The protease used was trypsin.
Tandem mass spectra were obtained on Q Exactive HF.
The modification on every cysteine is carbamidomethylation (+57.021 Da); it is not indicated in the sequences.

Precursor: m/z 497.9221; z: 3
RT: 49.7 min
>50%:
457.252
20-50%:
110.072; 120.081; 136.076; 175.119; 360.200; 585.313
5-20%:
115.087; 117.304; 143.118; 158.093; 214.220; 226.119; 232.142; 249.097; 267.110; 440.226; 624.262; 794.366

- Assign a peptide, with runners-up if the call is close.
  LDEHEIGLGAPQGR
Est. probability: 0.99
Other candidates: none in contention

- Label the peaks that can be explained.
  y1 (175.119) | y2 (232.142) | y3 (360.200) | y4 (457.252) | y6 (585.313) | b5 (624.262) | b7 (794.366) | y1-NH3 (158.093) | y4-NH3 (440.226) | int(PQ) (226.119) | int(EH-H2O) (249.097) | int(EH) (267.110) | H immonium (110.072)

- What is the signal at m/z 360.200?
  The signal at m/z 360.200 is annotated y3: the last 3 residues (QGR), charge 1+.